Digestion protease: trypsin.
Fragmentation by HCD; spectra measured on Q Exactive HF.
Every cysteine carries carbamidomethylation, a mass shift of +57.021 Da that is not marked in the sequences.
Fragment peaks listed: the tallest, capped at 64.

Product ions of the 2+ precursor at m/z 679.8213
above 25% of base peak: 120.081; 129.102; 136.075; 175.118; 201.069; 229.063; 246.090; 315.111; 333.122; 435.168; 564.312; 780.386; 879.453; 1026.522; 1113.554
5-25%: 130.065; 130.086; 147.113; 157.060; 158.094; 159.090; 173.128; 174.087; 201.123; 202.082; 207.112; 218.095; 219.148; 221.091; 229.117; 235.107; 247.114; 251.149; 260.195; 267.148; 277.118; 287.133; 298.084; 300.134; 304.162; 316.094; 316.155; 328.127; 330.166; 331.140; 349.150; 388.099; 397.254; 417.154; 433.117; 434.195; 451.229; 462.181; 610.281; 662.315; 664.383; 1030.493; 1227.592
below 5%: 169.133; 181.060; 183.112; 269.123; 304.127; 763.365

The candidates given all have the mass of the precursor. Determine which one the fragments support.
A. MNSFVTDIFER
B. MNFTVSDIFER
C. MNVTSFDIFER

A

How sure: 0.99
Assignments: 175.12 is y1, 304.16 is y2, 451.23 is y3, 564.31 is y4, 780.39 is y6, 879.45 is y7, 1026.52 is y8, 1113.55 is y9, 1227.59 is y10, 246.09 is b2, 333.12 is b3, 158.09 is y1-NH3, 287.13 is y2-NH3, 662.32 is y5-NH3, 763.37 is y6-NH3, 229.06 is b2-NH3, 315.11 is b3-H2O, 316.09 is b3-NH3, 462.18 is b4-H2O, 218.10 is a2, 173.13 is int(VT-CO), 174.09 is int(NS-CO), 183.11 is int(VT-H2O), 201.12 is int(VT), 202.08 is int(NS), 207.11 is int(SF-CO), 229.12 is int(DI), 235.11 is int(SF), 277.12 is int(FE), 330.17 is int(TDI), 331.14 is int(NSF-H2O), 349.15 is int(NSF), 120.08 is F immonium